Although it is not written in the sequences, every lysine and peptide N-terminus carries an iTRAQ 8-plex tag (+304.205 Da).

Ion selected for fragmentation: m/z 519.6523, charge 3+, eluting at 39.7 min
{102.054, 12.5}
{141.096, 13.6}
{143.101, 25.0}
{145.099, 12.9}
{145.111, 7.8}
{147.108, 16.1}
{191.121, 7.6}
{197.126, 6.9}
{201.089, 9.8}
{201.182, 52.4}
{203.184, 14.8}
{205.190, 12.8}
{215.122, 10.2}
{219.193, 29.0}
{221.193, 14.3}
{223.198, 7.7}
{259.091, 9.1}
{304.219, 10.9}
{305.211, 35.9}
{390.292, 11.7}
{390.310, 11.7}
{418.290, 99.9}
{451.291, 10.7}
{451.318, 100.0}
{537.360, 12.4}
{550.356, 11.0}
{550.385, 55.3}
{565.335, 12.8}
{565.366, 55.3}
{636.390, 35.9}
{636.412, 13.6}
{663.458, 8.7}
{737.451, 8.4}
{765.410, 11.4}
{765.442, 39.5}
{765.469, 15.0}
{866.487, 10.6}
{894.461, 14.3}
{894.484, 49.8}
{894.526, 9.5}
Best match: IFAEELVK
Chance of being right: 99%
Other candidates: -
Calculated monoisotopic mass: 1555.9435 Da
Explained intensity: 59%
Bonds covered: 7 of 7
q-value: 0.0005
Protein: Tryptophan synthase beta chain (trpB, A0A097QTN1)
Protein positions: 45-52
Protein's organism: Thermococcus eurythermalis
Observed mass: 1555.935 Da
Residues whose order the peaks leave open: none
Marked peaks:
{102.054, 12.5} = immonium E
{141.096, 13.6} = unknown
{143.101, 25.0} = unknown
{145.099, 12.9} = unknown
{145.111, 7.8} = unknown
{147.108, 16.1} = unknown
{191.121, 7.6} = unknown
{197.126, 6.9} = unknown
{201.089, 9.8} = internal AE
{201.182, 52.4} = unknown
{203.184, 14.8} = unknown
{205.190, 12.8} = unknown
{215.122, 10.2} = unknown
{219.193, 29.0} = unknown
{221.193, 14.3} = unknown
{223.198, 7.7} = unknown
{259.091, 9.1} = internal EE
{304.219, 10.9} = unknown
{305.211, 35.9} = tag ion
{390.292, 11.7} = unknown
{390.310, 11.7} = a1
{418.290, 99.9} = b1
{451.291, 10.7} = unknown
{451.318, 100.0} = y1
{537.360, 12.4} = a2
{550.356, 11.0} = unknown
{550.385, 55.3} = y2
{565.335, 12.8} = unknown
{565.366, 55.3} = b2
{636.390, 35.9} = unknown
{636.412, 13.6} = b3
{663.458, 8.7} = y3
{737.451, 8.4} = a4
{765.410, 11.4} = unknown
{765.442, 39.5} = b4
{765.469, 15.0} = unknown
{866.487, 10.6} = a5
{894.461, 14.3} = unknown
{894.484, 49.8} = b5
{894.526, 9.5} = unknown

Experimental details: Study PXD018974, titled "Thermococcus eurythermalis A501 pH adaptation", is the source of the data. Organism of origin: Thermococcus eurythermalis. Recorded for this sample: strain: A501; material: cells; medium: Thermococcales rich medium; time: mid-exponential phase; mixed conditions: pH 4, pH 7 (control), pH 9; genome: CP008887-CP008888. For digestion, trypsin was used. The data come from TripleTOF 5600.